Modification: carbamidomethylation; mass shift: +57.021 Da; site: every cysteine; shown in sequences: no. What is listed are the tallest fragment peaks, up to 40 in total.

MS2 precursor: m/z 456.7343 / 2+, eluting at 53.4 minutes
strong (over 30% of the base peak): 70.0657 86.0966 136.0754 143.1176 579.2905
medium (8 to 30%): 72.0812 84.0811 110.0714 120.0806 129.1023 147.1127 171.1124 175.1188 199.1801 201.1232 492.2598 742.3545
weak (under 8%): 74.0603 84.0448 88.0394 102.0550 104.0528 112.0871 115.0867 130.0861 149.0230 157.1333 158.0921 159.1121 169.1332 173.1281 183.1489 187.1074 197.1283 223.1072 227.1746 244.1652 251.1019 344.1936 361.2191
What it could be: {"GLYSMSVR": "very strong"}
PTMs: none
Chemical formula: C39H65N11O12S
Calculated mass: 911.4535 Da
Precursor error: +0.6 ppm
Matched intensity: 65%
Bonds covered: 5 of 7
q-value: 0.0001
Organism: Schistosoma mansoni
Fragment ions: 175.1188 = y_1, 361.2191 = y_3, 492.2598 = y_4, 579.2905 = y_5, 742.3545 = y_6, 171.1124 = b_2, 158.0921 = y_1-NH3, 344.1936 = y_3-NH3, 143.1176 = a_2, 159.1121 = internal SV-CO, 187.1074 = internal SV, 223.1072 = internal YS-CO, 251.1019 = internal YS, 72.0812 = immonium V, 86.0966 = immonium L/I, 104.0528 = immonium M, 112.0871 = immonium R-NH3, 136.0754 = immonium Y

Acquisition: Organism(s): Schistosoma mansoni. Recorded for this sample: material: male head; time: adult, 45 days after mouse infection; sex: male. The proteins had been digested by trypsin.